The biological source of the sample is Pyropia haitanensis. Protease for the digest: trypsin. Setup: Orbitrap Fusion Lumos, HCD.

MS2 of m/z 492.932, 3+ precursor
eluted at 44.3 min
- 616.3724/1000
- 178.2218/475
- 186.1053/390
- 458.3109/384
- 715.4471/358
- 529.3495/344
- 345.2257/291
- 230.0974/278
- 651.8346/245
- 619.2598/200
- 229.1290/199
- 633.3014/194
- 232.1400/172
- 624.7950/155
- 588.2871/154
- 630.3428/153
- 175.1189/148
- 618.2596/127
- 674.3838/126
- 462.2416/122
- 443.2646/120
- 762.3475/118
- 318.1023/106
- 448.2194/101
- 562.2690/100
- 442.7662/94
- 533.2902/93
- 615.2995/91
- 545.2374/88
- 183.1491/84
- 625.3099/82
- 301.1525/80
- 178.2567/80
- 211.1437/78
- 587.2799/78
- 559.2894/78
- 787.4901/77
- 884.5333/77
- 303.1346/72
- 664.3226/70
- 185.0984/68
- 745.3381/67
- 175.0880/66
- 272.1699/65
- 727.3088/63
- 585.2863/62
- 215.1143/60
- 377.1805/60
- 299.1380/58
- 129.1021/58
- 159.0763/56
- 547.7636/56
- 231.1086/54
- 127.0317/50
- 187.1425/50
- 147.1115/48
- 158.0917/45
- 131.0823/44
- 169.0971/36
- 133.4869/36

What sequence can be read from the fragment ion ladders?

The neutral mass is 1475.774 Da for the 3+ precursor at m/z 492.932.

y ladder from the C-terminus, baseline water + proton = 19.018:
y1 175.1189: +156.1011 = R
y2 232.1400: +57.0211 = G
y3 345.2257: +113.0857 = L/I
y4 458.3109: +113.0852 = L/I
y5 529.3495: +71.0386 = A
y6 616.3724: +87.0229 = S
y7 715.4471: +99.0747 = V
What is left from the last y ion to MH+: 761.33 = a gap of unknown composition

The b series goes from the N-terminus, and its starting value is a proton (1.007):
b(n) 377.1805: +376.1732 = a gap of unknown composition
b(n) 448.2194: +71.0389 = A
b(n) 562.2690: +114.0496 = N
b(n) 633.3014: +71.0324 = A
b(n) 762.3475: +129.0461 = E

Combined: <gap 376.1732>ANAEVSALLGR. These steps give only the mass of each gap. Each L may be isoleucine.

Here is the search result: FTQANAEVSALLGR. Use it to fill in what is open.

- FTQ: calculated 376.175, observed 376.1732
Whole peptide: calculated 1475.773 Da, measured 1475.774.

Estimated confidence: confident
Identified fragments:
- internal SA-CO, 131.0823
- y1-NH3+, 158.0917
- internal SA, 159.0763
- y1+, 175.1189
- y2-NH3+, 215.1143
- b2-H2O+, 231.1086
- y2+, 232.1400
- internal TQA, 301.1525
- y3+, 345.2257
- b3+, 377.1805
- b4+, 448.2194
- y4+, 458.3109
- y5+, 529.3495
- b5-NH3+, 545.2374
- b5+, 562.2690
- b6-H2O+, 615.2995
- y6+, 616.3724
- b6+, 633.3014
- y7+, 715.4471
- b7+, 762.3475